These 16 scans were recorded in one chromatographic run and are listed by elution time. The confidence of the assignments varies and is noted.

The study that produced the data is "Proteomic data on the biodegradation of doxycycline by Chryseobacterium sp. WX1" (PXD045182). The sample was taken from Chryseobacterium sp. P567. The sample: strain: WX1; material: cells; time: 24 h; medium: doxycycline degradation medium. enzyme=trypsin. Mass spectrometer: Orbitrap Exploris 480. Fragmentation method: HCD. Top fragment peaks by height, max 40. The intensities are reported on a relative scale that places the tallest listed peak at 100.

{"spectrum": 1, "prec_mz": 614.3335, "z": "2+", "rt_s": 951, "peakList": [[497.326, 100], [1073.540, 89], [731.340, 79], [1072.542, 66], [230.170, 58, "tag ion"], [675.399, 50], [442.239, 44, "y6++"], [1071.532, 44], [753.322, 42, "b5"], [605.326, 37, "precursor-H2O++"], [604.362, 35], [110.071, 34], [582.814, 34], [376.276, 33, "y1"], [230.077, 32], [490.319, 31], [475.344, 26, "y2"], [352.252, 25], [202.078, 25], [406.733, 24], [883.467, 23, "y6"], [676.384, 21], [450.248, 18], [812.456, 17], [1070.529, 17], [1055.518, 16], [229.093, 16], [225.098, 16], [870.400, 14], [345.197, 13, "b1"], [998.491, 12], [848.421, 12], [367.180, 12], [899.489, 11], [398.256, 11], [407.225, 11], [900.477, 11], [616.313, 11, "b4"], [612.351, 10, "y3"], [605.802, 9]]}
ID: [+229.1629]-DAAEDVK[+229.1629] and a sodium ion in place of a proton (+21.982 Da), position not fixed by the fragments (prob. 0.90)

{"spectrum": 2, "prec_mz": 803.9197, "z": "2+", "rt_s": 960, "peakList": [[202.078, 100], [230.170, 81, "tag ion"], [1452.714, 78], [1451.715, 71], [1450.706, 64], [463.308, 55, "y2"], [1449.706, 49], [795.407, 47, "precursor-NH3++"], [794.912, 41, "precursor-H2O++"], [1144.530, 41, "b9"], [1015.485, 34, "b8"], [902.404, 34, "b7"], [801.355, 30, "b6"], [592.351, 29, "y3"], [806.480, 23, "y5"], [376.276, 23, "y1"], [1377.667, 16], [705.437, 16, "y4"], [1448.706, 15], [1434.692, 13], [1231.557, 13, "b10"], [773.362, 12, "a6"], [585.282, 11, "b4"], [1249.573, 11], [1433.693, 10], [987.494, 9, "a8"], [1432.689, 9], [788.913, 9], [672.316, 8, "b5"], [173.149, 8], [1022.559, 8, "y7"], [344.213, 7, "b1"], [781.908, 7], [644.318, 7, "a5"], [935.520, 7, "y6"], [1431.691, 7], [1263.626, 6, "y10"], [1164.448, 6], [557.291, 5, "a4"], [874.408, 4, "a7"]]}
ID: [+229.1629]-NDGS[-18.0106]SETIESK[+229.1629] (prob. 0.50) / [+229.1629]-ND[-18.0106]GSSETIESK[+229.1629] (prob. 0.35)
Protein: Dihydrolipoyl dehydrogenase (lpdA, A0AAD1DVD9)
Position in protein: 128-138

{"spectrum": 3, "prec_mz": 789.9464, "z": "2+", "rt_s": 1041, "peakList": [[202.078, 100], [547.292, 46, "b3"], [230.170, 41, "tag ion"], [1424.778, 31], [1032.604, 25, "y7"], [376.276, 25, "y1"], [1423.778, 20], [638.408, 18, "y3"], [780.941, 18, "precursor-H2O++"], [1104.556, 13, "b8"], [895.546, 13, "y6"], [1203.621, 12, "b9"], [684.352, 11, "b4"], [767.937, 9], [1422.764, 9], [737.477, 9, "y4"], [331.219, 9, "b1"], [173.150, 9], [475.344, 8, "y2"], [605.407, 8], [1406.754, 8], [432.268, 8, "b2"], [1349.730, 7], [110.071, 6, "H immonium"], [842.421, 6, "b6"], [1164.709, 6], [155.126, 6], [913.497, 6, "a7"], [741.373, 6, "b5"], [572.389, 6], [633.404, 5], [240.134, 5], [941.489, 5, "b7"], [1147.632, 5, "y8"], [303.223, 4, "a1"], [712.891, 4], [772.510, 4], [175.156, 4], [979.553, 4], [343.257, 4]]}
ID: [+229.1629]-TTDHGTVYVK[+229.1629] (prob. 0.99)
Chemical formula: C65[13C]8H117N15[15N]2O21
Monoisotopic mass: 1577.8819 Da
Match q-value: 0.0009

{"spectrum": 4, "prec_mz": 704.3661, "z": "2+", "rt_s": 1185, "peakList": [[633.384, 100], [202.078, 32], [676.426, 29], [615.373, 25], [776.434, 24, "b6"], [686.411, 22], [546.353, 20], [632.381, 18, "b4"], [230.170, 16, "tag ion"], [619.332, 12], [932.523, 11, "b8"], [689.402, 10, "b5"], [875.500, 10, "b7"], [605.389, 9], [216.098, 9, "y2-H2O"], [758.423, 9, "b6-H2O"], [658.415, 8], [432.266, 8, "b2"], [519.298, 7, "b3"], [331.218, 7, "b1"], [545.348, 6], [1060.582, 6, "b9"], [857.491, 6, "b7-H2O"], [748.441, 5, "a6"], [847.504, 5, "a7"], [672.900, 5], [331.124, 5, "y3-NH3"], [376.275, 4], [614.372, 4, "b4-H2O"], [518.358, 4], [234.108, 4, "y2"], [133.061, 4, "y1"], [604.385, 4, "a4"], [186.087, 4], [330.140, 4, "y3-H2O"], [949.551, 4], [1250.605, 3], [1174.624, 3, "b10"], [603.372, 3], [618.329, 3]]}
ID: [+229.1629]-TTSLGSVGQNTN (prob. 0.99)
Chemical formula: C54[13C]4H99N16[15N]O23
Monoisotopic mass: 1406.7204 Da
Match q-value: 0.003
Protein: Cell surface protein SprA (sprA, A0A411DU86)
Position in protein: 1811-1822

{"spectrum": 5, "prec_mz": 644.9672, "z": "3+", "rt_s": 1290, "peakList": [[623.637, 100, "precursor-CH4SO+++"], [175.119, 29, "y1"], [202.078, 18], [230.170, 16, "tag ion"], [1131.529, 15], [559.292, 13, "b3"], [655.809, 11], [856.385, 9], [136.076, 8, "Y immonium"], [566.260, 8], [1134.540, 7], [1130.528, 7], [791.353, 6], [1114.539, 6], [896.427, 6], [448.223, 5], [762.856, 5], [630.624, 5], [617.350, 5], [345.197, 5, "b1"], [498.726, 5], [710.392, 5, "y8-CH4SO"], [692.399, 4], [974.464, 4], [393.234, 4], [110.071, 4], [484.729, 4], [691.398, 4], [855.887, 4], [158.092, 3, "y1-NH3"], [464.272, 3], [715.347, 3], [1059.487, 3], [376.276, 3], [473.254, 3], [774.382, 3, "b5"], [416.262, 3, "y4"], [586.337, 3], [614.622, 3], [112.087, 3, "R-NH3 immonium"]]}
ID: [+229.1629]-DVDQSAEYPGGM[+15.9949]GALR with a sodium ion in place of a proton (+21.982 Da) (unlocalised) (prob. 0.35)

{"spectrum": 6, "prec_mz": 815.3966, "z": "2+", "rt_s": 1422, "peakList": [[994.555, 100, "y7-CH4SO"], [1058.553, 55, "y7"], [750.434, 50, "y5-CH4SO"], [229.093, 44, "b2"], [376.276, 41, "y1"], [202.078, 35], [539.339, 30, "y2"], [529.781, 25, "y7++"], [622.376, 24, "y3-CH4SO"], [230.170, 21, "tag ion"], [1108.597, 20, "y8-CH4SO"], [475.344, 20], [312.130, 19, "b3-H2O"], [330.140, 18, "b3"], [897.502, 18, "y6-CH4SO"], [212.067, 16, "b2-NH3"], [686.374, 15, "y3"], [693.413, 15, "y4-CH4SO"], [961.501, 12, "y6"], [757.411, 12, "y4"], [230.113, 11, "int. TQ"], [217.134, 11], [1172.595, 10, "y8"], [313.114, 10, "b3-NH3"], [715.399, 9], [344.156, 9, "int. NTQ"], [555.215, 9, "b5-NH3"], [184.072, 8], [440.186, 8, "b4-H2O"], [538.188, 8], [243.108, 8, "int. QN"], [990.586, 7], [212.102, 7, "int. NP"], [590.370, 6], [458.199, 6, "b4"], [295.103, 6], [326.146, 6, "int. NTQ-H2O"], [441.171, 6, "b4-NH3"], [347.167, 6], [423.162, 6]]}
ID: NNTQNPFGAM[+15.9949]YK[+229.1629] (prob. 0.99)
Chemical formula: C68[13C]4H109N18[15N]O22S
Monoisotopic mass: 1628.7820 Da
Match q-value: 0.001
Protein: SusC/RagA family TonB-linked outer membrane protein (EG352_09540, A0AAD1DW75)
Position in protein: 310-321

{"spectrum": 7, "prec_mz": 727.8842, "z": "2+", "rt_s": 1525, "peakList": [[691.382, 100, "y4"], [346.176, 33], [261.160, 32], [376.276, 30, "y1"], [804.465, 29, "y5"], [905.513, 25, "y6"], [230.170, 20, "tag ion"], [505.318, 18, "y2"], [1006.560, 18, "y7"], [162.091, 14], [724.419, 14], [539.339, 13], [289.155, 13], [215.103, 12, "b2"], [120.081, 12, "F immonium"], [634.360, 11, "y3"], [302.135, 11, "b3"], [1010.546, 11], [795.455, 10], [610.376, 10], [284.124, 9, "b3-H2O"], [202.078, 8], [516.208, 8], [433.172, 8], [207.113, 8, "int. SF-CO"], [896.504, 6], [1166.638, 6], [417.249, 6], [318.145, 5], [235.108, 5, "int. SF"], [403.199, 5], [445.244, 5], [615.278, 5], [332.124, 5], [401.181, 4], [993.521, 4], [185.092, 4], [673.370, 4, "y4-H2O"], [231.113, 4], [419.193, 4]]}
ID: VDSFTTIGEEK[+229.1629] (prob. 0.99)
Chemical formula: C61[13C]4H104N13[15N]O23
Monoisotopic mass: 1453.7503 Da
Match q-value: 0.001

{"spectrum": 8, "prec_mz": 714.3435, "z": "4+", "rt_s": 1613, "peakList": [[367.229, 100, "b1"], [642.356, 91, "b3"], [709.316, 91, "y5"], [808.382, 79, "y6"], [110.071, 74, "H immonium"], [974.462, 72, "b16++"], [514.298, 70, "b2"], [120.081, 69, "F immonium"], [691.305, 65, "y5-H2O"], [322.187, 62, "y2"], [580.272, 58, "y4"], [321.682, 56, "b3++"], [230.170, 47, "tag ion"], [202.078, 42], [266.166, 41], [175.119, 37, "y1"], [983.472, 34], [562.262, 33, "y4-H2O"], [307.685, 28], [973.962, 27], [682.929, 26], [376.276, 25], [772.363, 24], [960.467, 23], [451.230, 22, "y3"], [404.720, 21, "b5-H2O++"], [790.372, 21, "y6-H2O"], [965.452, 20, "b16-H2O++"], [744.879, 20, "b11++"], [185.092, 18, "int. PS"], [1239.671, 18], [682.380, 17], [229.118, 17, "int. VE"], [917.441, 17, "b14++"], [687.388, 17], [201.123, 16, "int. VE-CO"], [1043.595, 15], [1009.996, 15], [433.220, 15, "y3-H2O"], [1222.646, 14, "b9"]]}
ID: [+229.1629]-HFQPSVSVQ[-17.0265]HETEDGGVVEEEFR (prob. 0.60)

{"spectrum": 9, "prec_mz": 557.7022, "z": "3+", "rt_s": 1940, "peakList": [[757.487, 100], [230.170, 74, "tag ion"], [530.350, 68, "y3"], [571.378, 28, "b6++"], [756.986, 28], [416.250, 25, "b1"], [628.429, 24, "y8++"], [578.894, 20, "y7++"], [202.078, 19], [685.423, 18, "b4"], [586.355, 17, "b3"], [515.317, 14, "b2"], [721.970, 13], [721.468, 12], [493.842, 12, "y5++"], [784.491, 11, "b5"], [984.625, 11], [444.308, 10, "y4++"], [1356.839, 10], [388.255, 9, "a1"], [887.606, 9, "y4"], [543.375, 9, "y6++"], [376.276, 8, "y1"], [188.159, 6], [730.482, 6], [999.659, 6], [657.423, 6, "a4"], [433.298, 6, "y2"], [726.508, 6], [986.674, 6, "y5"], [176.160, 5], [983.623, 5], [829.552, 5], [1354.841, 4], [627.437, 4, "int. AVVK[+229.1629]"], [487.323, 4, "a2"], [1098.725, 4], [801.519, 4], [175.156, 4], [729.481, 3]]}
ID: [+229.1629]-WVAVVK[+229.1629]PGK[+229.1629] (prob. 0.99)
Chemical formula: C72[13C]12H138N15[15N]3O16
Monoisotopic mass: 1670.0852 Da
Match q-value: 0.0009

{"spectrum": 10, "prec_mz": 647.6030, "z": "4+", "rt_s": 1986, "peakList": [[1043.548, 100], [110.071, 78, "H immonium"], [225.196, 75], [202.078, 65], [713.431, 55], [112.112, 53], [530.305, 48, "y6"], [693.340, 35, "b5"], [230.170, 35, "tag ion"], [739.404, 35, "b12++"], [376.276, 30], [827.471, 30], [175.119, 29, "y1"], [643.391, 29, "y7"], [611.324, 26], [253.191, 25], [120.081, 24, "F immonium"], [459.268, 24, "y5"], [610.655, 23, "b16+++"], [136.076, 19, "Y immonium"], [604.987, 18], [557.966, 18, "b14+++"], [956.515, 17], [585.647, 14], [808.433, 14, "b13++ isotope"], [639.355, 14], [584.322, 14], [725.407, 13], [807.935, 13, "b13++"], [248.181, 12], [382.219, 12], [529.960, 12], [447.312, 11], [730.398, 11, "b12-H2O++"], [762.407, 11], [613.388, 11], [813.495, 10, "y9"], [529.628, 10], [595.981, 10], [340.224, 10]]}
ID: [+229.1629]-YGGADIFLRPASHGTGLIAGGAVR picked at isotope +2 (prob. 0.90)
Chemical formula: C113[13C]4H186N33[15N]O32
Monoisotopic mass: 2584.4077 Da

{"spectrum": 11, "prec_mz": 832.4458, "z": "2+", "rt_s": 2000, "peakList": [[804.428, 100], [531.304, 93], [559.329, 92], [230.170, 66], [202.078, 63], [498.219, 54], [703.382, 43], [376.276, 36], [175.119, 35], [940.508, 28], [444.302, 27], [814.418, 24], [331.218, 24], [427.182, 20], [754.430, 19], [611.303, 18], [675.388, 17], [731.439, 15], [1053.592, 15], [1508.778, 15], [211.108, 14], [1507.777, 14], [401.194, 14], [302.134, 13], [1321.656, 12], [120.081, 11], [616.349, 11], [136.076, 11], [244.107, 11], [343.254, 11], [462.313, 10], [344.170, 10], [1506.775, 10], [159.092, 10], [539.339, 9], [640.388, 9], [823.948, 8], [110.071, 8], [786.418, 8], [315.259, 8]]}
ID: unknown

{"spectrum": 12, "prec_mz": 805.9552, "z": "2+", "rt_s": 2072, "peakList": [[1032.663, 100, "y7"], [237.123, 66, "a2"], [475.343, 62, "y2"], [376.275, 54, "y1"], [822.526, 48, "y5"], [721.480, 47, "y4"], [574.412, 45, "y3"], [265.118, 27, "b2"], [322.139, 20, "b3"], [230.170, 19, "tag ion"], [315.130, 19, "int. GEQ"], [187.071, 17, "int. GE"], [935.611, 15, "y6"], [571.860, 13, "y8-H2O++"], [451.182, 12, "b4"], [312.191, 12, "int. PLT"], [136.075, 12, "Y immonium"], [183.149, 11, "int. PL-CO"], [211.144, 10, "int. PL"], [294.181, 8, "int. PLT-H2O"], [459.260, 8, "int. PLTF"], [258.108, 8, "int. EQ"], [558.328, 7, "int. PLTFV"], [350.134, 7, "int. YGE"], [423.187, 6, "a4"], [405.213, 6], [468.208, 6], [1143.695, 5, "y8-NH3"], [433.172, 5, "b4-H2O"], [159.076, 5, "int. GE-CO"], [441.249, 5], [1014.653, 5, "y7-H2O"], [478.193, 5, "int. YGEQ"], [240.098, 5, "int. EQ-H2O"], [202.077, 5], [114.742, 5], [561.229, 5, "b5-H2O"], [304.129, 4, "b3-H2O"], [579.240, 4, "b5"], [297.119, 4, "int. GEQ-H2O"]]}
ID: TYGEQPLTFVVK[+229.1629] (prob. 0.99)
Chemical formula: C73[13C]4H120N15[15N]O21
Monoisotopic mass: 1609.8918 Da
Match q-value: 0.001
Protein: Beta sliding clamp (dnaN, A0A1Z3W2L5)
Position in protein: 80-91

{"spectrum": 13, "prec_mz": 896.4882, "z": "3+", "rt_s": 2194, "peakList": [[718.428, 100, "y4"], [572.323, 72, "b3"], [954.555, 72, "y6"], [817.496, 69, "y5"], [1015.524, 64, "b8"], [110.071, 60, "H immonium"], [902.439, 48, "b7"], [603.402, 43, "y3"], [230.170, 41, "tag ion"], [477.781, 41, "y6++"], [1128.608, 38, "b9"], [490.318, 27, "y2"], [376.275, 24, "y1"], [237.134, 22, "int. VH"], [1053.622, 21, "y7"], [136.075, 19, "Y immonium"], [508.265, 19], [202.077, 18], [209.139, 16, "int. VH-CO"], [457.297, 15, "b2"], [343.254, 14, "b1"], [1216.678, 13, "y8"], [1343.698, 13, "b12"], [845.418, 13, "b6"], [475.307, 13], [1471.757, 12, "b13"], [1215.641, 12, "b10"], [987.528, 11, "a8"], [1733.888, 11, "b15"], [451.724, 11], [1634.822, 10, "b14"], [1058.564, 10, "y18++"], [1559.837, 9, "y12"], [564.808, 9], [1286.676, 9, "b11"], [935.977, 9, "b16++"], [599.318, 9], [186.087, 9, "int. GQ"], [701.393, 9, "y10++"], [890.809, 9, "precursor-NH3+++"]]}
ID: [+229.1629]-INN[+0.9840]GSEGIISAGQYVHVDLNK[+229.1629] (prob. 0.99)
Chemical formula: C112[13C]8H193N29[15N]2O38
Monoisotopic mass: 2686.4332 Da
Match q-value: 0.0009
Protein: Uncharacterized protein (EU348_09130, A0A411DLX2)
Position in protein: 48-68

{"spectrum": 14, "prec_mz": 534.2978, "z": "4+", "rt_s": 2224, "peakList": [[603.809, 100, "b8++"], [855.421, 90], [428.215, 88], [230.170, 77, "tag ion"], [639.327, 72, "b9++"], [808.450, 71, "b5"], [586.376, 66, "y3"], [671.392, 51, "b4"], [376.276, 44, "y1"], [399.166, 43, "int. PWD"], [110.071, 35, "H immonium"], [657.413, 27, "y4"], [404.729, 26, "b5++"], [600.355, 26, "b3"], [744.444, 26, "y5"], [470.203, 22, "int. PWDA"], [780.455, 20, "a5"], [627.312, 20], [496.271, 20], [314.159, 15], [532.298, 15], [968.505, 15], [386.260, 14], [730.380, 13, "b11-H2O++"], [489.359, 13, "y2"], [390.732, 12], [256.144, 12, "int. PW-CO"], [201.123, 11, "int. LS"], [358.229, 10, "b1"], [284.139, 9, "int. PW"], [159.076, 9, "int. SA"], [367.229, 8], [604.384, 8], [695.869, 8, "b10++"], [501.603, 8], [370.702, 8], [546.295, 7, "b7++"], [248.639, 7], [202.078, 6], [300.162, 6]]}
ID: [+229.1629]-QLEAHPWDALSAD[-18.0106]LK[+229.1629] (prob. 0.75) / [+229.1629]-QLEAHPWDALS[-18.0106]ADLK[+229.1629] (prob. 0.15)

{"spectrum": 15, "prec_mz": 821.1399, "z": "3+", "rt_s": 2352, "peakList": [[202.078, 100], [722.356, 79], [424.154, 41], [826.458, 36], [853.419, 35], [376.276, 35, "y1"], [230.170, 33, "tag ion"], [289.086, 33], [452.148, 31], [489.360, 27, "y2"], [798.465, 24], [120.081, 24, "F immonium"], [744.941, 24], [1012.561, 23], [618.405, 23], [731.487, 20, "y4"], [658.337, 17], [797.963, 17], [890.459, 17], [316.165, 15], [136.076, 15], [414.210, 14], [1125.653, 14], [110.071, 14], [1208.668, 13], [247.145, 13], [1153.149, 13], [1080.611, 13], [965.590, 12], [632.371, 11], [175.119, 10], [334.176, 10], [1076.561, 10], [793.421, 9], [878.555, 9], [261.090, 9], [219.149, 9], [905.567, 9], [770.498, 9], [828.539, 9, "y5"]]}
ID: [+229.1629]-SLVFLNESEEVRPELIK[+229.1629] picked at isotope +1 (prob. 0.30) / [+229.1629]-SLVFLN[+0.9840]ESEEVRPELIK[+229.1629] (prob. 0.05)

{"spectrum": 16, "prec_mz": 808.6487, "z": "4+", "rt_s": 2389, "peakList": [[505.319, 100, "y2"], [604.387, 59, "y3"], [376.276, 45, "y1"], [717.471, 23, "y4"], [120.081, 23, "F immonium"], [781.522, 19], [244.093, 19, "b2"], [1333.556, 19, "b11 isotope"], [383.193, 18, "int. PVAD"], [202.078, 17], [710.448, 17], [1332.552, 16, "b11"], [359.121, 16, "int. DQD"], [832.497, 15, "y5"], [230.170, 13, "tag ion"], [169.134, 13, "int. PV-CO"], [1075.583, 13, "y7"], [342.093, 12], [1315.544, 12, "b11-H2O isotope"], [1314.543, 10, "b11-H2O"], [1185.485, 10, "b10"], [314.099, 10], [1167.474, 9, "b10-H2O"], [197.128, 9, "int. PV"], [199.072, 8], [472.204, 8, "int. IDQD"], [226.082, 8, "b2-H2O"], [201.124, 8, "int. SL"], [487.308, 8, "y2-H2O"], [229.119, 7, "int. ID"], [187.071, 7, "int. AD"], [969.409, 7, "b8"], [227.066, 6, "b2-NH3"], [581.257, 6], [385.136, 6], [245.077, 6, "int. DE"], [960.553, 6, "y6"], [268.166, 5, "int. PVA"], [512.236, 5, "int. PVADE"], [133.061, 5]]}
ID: ENC[+57.0215]ESVHLTDFPVADESLIDQDLVEK[+229.1629] (prob. 0.90)
Chemical formula: C136[13C]4H220N33[15N]O51S
Monoisotopic mass: 3230.5492 Da
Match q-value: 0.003
Protein: Isoleucine--tRNA ligase (ileS, A0AAD0YX32)
Position in protein: 867-892